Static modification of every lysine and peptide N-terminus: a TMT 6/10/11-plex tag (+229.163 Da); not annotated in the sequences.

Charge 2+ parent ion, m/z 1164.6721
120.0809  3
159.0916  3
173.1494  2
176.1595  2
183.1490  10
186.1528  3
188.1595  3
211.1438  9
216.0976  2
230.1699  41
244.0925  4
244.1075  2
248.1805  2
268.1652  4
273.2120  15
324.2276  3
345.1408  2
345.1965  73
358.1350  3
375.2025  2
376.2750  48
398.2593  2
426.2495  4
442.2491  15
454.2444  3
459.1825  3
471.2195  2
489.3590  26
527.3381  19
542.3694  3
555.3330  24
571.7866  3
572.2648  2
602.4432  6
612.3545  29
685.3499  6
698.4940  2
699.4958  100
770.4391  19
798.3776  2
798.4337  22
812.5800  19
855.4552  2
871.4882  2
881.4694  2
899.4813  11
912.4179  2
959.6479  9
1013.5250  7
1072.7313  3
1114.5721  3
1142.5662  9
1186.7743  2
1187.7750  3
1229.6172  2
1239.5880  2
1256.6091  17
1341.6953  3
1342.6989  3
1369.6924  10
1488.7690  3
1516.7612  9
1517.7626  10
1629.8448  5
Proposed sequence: DPIGWTNENLFLPLIK, 0.99
Elemental formula: C105[13C]8H176N22[15N]2O28
Calculated mass: 2327.3295 Da
Error: +0.1 ppm
Explained intensity: 91%
Organism: Drosophila melanogaster
Observed mass: 2327.330 Da
Order not fixed by the main ion series: none
Annotation:
  120.0809 imm F
  159.0916 imm W
  183.1490 int(PI-28)
  211.1438 int(PI)
  216.0976 int(TN)
  230.1699 cleaved tag
  244.0925 int(NE)
  244.1075 int(GW)
  268.1652 int(PIG)
  324.2276 int(LPL)
  345.1408 int(TNE)
  345.1965 b1
  358.1350 int(NEN)
  375.2025 int(NLF)
  376.2750 y1
  442.2491 b2
  454.2444 int(PIGW)
  459.1825 int(TNEN)
  471.2195 int(NENL)
  489.3590 y2
  527.3381 a3
  555.3330 b3
  602.4432 y3
  612.3545 b4
  699.4958 y4
  770.4391 a5
  798.4337 b5
  812.5800 y5
  871.4882 a6
  881.4694 b6-18
  899.4813 b6
  959.6479 y6
  1013.5250 b7
  1072.7313 y7
  1114.5721 a8
  1142.5662 b8
  1186.7743 y8
  1187.7750 y8 M+1
  1239.5880 b9-17
  1256.6091 b9
  1341.6953 a10
  1342.6989 a10 M+1
  1369.6924 b10
  1488.7690 a11
  1516.7612 b11
  1517.7626 b11 M+1
  1629.8448 b12

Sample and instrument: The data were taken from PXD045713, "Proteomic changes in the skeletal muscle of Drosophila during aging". Organism: Drosophila melanogaster. Protease: trypsin. Fragmentation was carried out by HCD, with Orbitrap Fusion as the instrument.